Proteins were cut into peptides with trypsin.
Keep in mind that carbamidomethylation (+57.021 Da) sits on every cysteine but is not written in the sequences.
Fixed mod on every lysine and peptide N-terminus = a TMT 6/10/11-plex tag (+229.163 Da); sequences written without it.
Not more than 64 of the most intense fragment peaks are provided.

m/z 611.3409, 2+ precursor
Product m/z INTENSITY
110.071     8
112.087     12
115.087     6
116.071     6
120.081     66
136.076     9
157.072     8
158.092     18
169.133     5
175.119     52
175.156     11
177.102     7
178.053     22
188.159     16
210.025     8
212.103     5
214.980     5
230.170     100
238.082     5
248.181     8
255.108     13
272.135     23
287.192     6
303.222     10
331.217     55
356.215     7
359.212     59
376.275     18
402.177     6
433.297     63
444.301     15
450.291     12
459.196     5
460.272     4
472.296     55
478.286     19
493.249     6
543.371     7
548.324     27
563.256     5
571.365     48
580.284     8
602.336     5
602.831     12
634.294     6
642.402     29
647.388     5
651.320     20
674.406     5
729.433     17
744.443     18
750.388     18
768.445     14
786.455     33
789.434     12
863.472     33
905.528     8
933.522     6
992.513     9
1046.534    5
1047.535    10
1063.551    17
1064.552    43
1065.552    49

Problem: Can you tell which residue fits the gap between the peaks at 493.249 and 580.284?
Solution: A residue mass of 87.032, that of serine (S), matches the observed gap of 87.035.

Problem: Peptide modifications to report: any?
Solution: No, nothing to report.

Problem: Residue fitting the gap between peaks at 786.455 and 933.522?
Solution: They sit 147.067 apart, and that matches phenylalanine (F) (residue mass 147.068).

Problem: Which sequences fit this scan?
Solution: ELVASGFNR
Conf.: confident
Not ruled out: none in contention

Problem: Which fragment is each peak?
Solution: 112.087 Imm-R-NH3, 120.081 Imm-F, 158.092 y(1)-NH3, 175.119 y(1), 230.170 whole tag, 272.135 y(2)-NH3, 331.217 a(1), 359.212 b(1), 444.301 a(2), 472.296 b(2), 493.249 y(4), 543.371 a(3), 563.256 y(5)-NH3, 571.365 b(3), 580.284 y(5), 602.336 precursor-H2O++, 602.831 precursor-NH3++, 634.294 y(6)-NH3, 642.402 b(4), 651.320 y(6), 729.433 b(5), 750.388 y(7), 768.445 b(6)-H2O, 786.455 b(6), 863.472 y(8), 905.528 a(7), 933.522 b(7)